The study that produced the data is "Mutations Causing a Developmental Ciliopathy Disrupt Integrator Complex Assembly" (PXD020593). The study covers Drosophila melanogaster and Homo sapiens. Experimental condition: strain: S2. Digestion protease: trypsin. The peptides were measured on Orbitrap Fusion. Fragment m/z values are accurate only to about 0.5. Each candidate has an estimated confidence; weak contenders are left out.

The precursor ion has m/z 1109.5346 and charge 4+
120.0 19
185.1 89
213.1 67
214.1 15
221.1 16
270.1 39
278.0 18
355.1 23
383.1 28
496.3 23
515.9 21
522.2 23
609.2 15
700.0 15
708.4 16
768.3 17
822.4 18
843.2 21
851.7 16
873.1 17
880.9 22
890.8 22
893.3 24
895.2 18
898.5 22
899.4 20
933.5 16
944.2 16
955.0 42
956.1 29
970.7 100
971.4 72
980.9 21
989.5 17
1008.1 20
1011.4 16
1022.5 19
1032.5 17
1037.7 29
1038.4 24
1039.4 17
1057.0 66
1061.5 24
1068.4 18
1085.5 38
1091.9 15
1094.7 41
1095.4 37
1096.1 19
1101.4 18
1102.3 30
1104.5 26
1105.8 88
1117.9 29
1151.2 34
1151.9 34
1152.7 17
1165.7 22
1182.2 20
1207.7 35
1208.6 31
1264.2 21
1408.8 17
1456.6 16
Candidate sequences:
1. IVFTGEGDHEPESQPGDIIILLDEKEHSTFAHAGQDLMMK | confident
Modified residues: none | Calculated mass: 4434.1148 Da | Precursor error: -1.2 ppm | Share of listed intensity explained: 42% | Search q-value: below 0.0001 | Species: Drosophila melanogaster | Observed mass: 4434.109 Da
Fragment ions: 120.0 is immonium F; 185.1 is a_2; 213.1 is b_2; 278.0 is y_2; 383.1 is y_6++; 515.9 is y_9++; 522.2 is y_4; 700.0 is b_13++; 822.4 is y_7; 843.2 is y_22+++; 880.9 is y_23+++; 893.3 is y_8; 898.5 is b_17++; 955.0 is b_18++ or b_26+++; 970.7 is y_26+++; 1011.4 is b_19++; 1068.4 is b_20++ or b_10-NH3; 1085.5 is b_10 or y_29+++; 1094.7 is y_19++; 1101.4 is y_10; 1151.2 is y_20++; 1207.7 is y_21++; 1264.2 is y_22++